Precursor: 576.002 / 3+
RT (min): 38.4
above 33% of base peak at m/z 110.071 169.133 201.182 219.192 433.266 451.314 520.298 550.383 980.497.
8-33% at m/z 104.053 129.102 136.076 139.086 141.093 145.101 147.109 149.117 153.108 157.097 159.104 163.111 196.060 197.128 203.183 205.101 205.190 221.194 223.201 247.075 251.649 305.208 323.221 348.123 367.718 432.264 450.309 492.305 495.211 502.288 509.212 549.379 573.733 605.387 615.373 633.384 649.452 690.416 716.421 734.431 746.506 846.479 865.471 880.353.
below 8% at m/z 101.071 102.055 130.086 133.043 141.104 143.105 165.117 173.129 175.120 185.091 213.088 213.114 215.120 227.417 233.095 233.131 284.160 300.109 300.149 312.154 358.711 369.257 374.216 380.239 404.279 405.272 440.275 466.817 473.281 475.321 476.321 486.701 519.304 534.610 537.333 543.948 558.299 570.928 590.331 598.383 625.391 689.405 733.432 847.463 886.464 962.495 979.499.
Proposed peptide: [iTRAQ8plex]-QSLTMDPVVK[iTRAQ8plex] [0.99]
Modified residues: an iTRAQ 8-plex tag on the N-terminus and an iTRAQ 8-plex tag on K10; Monoisotopic mass: 1724.9956 Da; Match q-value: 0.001
Peak assignments: {"451.314": "y_1 +K[iTRAQ8plex]", "550.383": "y_2 +V", "649.452": "y_3 +V", "746.506": "y_4 +P", "433.266": "b_1 +[iTRAQ8plex]-Q", "520.298": "b_2 +S", "633.384": "b_3 +L", "734.431": "b_4 +T", "865.471": "b_5 +M", "980.497": "b_6 +D", "502.288": "b_2-H2O", "615.373": "b_3-H2O", "716.421": "b_4-H2O", "847.463": "b_5-H2O", "962.495": "b_6-H2O", "405.272": "a_1", "492.305": "a_2", "605.387": "a_3", "312.154": "int. DPV", "348.123": "int. TMD", "101.071": "imm. Q", "104.053": "imm. M"}

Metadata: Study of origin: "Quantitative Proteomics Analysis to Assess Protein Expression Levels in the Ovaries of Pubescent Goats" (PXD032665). Sample organism: Capra hircus. Sample conditions: strain: Anhui white goat; material: ovary; itraq mix: prepubertal and pubertal ovaries. Proteolysis was carried out with trypsin. The data come from Q Exactive HF.